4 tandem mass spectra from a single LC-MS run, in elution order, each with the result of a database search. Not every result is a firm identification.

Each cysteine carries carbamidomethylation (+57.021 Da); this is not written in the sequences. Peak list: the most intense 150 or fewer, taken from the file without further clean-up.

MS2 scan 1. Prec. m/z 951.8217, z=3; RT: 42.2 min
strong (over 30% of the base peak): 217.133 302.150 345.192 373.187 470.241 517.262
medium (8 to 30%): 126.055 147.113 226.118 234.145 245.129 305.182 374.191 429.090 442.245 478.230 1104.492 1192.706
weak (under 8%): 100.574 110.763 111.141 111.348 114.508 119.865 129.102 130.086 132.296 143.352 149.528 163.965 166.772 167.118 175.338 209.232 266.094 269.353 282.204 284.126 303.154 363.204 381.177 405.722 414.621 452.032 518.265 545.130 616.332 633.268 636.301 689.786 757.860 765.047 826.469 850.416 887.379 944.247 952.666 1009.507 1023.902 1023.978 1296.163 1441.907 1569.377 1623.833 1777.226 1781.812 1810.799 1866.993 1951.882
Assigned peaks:
y1 147.113
y2 234.145
y3 305.182
y5 517.262
y6 616.332
y8 826.469
y11 1192.706
b2 245.129
b3 302.150
b4 373.187
b5 470.241
b9 850.416
y1-H2O 129.102
y1-NH3 130.086
y26-H2O²⁺ 1296.163
a2 217.133
a4 345.192
a5 442.245
internal PQ 226.118
internal PAD 284.126
internal APPP 363.204
internal PPAD 381.177
internal PPPAD 478.230
b3 M+1 303.154
b4 M+1 374.191
y5 M+1 518.265
Sequence: PFGAPPPADSAPQQN[Deamidated]GQPLRPLVPDASK (toss-up, 55%) or PFGAPPPADSAPQ[Deamidated]QNGQPLRPLVPDASK (long shot, 15%) or PFGAPPPADSAPQQ[Deamidated]NGQPLRPLVPDASK (long shot, 10%) or PFGAPPPADSAPQQNGQ[Deamidated]PLRPLVPDASK (long shot, 5%)
Taxon: Homo sapiens

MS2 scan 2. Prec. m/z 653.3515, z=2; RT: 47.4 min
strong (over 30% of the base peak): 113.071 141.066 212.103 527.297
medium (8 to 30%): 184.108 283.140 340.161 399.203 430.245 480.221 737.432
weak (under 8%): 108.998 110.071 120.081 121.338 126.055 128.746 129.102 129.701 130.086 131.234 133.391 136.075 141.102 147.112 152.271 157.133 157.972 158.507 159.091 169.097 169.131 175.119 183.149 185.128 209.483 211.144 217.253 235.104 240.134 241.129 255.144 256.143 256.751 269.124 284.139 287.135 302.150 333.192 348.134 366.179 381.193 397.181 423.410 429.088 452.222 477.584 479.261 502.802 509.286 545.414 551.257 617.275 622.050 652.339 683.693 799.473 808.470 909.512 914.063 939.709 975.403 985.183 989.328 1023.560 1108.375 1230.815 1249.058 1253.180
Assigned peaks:
y1 147.112
y2 333.192
y3 430.245
y4 527.297
y6 737.432
y7 808.470
y8 909.512
y10 1023.560
b1 141.066
b2 212.103
b3 283.140
b4 340.161
b5 397.181
y1-H2O 129.102
y1-NH3 130.086
y4-H2O 509.286
b6-H2O 480.221
b7-H2O 551.257
a1 113.071
a2 184.108
a3 255.144
internal AP-CO 141.102
internal AP 169.097
internal PL-CO 183.149
internal PL 211.144
internal PW-CO 256.143
internal PW 284.139
internal AGGT 287.135
internal PPW 381.193
immonium W 159.091
Sequence: [Carbamyl]-PAAGGTAPLPPWK (near certain, 99%)
Modified residues: carbamylation on the N-terminus
Taxon: Homo sapiens
Order not fixed by the main ion series: P8-L9

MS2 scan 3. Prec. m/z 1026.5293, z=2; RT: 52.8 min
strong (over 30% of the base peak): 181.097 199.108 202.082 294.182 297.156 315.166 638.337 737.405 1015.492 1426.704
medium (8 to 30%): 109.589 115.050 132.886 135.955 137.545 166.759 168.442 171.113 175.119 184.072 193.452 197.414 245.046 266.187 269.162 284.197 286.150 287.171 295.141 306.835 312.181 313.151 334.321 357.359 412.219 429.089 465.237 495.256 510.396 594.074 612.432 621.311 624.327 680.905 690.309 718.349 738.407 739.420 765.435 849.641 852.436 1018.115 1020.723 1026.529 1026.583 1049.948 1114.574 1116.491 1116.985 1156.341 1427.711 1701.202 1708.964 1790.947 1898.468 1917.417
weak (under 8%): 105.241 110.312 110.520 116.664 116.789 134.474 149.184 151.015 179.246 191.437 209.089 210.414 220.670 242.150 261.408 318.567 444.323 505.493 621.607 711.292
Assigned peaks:
y1 175.119
y2 312.181
y5 638.337
y6 737.405
y7 852.436
y8 1015.492
y9 1114.574
y12 1426.704
b1 115.050
b2 202.082
b3 315.166
b4 412.219
y5-NH3 621.311
b2-H2O 184.072
b3-H2O 297.156
b5-H2O 495.256
a3 287.171
p²⁺ 1026.529
internal PT-CO 171.113
internal PT-H2O 181.097
internal PT 199.108
internal PSQ-H2O 295.141
internal PSQ 313.151
internal PSQVYD 690.309
y6 M+1 738.407
y12 M+1 1427.711
Sequence: [Carbamyl]-ASLPTLPSQVYDVPTQHR (near certain, 99%)
Modified residues: carbamylation on the N-terminus
Taxon: Homo sapiens
Order not fixed by the main ion series: T5-L6, P7-Q9, P14-Q16

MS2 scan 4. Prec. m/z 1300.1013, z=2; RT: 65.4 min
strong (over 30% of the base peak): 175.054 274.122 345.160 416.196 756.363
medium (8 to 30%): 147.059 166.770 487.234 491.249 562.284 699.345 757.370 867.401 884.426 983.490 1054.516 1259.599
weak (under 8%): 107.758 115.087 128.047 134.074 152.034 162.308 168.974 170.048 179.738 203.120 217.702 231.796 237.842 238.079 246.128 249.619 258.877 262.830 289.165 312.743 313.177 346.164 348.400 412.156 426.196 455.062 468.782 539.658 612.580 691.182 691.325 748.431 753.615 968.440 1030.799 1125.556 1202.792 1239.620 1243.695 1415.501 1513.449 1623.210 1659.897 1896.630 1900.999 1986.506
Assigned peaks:
y4 491.249
y5 562.284
y6 699.345
y7 756.363
y8 884.426
y9 983.490
y11 1125.556
b1 175.054
b2 274.122
b3 345.160
b4 416.196
b5 487.234
y8-NH3 867.401
a1 147.059
a2 246.128
b3 M+1 346.164
y7 M+1 757.370
Sequence: [Carbamyl]-MVAAATNNLCEAANAAVQGHASQEK (near certain, 99%)
Modified residues: carbamylation on the N-terminus
Taxon: Homo sapiens
Order not fixed by the main ion series: T6-N14, S22-K25

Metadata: Sample organism: Homo sapiens. Protease: trypsin. Fragmentation technique: HCD.